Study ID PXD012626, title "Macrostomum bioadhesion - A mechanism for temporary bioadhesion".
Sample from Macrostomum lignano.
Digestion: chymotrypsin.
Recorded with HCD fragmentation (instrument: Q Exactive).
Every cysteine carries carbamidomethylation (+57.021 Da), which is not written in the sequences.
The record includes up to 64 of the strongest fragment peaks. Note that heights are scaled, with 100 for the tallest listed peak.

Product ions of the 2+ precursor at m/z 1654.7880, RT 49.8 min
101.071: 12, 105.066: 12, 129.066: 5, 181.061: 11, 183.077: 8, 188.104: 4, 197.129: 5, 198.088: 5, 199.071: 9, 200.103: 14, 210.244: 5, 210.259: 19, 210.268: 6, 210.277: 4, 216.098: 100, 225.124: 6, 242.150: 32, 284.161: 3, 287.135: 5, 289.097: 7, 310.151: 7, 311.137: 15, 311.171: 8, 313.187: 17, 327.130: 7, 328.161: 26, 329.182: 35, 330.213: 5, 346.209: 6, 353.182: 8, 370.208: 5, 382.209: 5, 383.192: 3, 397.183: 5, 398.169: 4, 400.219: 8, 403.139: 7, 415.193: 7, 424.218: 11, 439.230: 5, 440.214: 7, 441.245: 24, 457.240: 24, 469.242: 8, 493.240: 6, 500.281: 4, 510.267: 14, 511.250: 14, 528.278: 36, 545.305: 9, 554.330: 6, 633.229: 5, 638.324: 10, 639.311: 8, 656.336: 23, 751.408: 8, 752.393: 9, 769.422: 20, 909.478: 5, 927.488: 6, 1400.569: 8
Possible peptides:
1. SQIQAQISALEEQLQQIRAETECQNTEY, 90%
Molecular formula: C137H222N40O53S
Calculated mass: 3307.5627 Da
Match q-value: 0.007
Precursor neutral mass: 3307.561 Da
Residues whose order the peaks leave open: S1-Q2, S8-A9, L10-I17, R18-Y28
Peaks accounted for: 1400.569 -> y11 | 216.098 -> b2 | 329.182 -> b3 | 457.240 -> b4 | 528.278 -> b5 | 656.336 -> b6 | 769.422 -> b7 | 927.488 -> b9 | 198.088 -> b2-H2O | 199.071 -> b2-NH3 | 311.171 -> b3-H2O | 439.230 -> b4-H2O | 440.214 -> b4-NH3 | 510.267 -> b5-H2O | 511.250 -> b5-NH3 | 638.324 -> b6-H2O | 639.311 -> b6-NH3 | 751.408 -> b7-H2O | 752.393 -> b7-NH3 | 909.478 -> b9-H2O | 188.104 -> a2 | 500.281 -> a5 | 200.103 -> int(QA) | 242.150 -> int(QI) | 289.097 -> int(CQ) | 313.187 -> int(IQA) | 328.161 -> int(QAQ) | 370.208 -> int(QIQ) | 400.219 -> int(AQIS) | 403.139 -> int(CQN) | 441.245 -> int(QIQA) | 101.071 -> immonium Q